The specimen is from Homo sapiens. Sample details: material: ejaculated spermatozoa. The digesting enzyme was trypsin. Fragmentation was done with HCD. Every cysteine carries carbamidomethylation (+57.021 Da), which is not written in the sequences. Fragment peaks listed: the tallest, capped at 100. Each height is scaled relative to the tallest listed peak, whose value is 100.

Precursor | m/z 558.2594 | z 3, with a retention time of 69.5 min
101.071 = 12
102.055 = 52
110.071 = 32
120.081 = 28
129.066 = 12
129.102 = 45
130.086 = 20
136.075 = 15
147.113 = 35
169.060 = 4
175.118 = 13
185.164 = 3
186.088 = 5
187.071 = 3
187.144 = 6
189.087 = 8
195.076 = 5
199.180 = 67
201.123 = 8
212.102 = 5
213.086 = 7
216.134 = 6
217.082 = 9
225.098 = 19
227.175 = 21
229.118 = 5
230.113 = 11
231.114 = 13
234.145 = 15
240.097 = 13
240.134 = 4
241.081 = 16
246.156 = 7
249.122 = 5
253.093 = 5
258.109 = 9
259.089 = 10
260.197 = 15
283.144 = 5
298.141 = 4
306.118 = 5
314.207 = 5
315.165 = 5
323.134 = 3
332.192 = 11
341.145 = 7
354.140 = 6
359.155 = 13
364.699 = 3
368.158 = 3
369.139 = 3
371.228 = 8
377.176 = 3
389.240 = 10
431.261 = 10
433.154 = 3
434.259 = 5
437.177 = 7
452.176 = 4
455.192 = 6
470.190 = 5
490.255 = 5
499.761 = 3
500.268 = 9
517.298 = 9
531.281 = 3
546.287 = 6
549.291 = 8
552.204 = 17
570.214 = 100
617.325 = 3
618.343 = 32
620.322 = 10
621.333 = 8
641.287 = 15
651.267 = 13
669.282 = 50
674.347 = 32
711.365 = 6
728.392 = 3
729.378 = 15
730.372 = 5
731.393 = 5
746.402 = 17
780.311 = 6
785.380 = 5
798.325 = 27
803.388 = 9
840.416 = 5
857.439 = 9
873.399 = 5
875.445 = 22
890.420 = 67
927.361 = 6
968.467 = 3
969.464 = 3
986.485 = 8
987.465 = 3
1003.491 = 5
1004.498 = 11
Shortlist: {"HSETDVEEQTQELK": 0.99}
Mods: none | Mass error: -1.4 ppm | Intensity explained: 57% | Bonds covered: 12 of 13 | Order not fixed by the main ion series: H1-S2
Assignments: 147.11 y1, 260.20 y2, 389.24 y3, 517.30 y4, 618.34 y5, 746.40 y6, 875.45 y7, 225.10 b2, 354.14 b3, 455.19 b4, 570.21 b5, 669.28 b6, 798.33 b7, 927.36 b8, 129.10 y1-H2O, 130.09 y1-NH3, 371.23 y3-H2O, 500.27 y4-NH3, 728.39 y6-H2O, 729.38 y6-NH3, 364.70 y6-H2O++, 857.44 y7-H2O, 986.49 y8-H2O, 987.47 y8-NH3, 437.18 b4-H2O, 552.20 b5-H2O, 651.27 b6-H2O, 780.31 b7-H2O, 641.29 a6, 189.09 internal SE-CO, 201.12 internal VE-CO, 212.10 internal QT-H2O, 217.08 internal SE, 229.12 internal VE, 230.11 internal QT, 240.10 internal EQ-H2O, 258.11 internal EQ, 341.15 internal EQT-H2O, 359.16 internal EQT, 433.15 internal SETD, 101.07 imm(Q), 102.06 imm(E), 110.07 imm(H)